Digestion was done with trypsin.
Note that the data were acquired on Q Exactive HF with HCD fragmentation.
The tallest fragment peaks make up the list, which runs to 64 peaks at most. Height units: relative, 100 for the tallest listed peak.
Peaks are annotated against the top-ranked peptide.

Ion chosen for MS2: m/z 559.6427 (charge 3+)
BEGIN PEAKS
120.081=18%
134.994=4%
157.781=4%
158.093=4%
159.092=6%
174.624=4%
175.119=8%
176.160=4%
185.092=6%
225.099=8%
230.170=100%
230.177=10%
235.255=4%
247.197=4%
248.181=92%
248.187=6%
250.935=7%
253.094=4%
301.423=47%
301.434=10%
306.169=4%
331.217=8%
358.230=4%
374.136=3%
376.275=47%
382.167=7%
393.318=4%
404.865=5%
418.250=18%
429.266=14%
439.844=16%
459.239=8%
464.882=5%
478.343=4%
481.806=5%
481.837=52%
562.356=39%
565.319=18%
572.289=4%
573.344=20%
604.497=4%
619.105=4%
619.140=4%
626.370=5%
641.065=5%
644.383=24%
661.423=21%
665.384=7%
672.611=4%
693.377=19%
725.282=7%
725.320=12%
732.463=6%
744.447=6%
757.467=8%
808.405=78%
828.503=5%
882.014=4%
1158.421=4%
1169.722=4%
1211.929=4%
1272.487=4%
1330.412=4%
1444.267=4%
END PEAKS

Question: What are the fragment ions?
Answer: y1 (376.275) | y2 (562.356) | y3 (661.423) | y4 (732.463) | b1 (331.217) | b2 (418.250) | b3 (565.319) | b4 (693.377) | b5 (808.405) | a4 (665.384) | imm F (120.081) | imm W (159.092) | intact tag (230.170)

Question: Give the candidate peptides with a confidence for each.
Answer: (tmt)-TSFQDHAVWK(tmt) [confident, 99%]